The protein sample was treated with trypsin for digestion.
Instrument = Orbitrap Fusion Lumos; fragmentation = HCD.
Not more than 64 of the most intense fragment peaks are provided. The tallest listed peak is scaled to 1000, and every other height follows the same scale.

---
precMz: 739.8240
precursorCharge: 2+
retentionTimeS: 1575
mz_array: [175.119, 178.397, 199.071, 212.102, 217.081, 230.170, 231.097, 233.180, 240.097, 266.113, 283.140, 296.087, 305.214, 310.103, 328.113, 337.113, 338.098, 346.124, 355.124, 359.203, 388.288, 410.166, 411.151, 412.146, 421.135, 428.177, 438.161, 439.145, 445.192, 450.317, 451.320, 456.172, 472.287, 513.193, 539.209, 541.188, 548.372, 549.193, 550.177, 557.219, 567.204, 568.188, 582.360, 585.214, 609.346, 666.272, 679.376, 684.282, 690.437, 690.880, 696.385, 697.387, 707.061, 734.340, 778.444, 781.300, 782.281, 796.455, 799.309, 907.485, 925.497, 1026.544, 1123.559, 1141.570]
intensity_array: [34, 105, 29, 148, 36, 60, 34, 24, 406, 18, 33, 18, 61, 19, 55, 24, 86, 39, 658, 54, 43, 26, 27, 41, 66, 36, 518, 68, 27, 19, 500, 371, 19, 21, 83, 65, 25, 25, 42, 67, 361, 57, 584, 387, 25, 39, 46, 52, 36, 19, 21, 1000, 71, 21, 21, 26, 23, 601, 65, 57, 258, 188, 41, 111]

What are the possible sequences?
[Acetyl]-S[Phospho]QDTEVDMK[TMTpro], 99%

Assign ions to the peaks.
697.387 y3, 355.124 b3-H3PO4, 796.455 y4, 582.360 y2, 451.320 y1, 240.097 b2-H3PO4, 585.214 b5-H3PO4, 456.172 b4-H3PO4, 925.497 y5, 1026.544 y6, 1141.570 y7, 799.309 b7-H3PO4, 305.214 whole tag, 907.485 y5-H2O, 328.113 internal-DTE-H2O, 684.282 b6-H3PO4, 679.376 y3-H2O, 1123.559 y7-H2O, 346.124 internal-DTE, 217.081 internal-DT, 231.097 internal-TE, 199.071 internal-DT-H2O, 445.192 internal-DTEV, 778.444 y4-H2O

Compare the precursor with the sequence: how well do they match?
m/z (calc) = 739.8239; error = +0.1 ppm.

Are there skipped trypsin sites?
It has none.

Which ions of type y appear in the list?
y1, y2, y3, y4, y5, y6 and y7.

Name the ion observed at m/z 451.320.
The peak at m/z 451.320 belongs to y1, i.e. the last residue (K), charge 1+.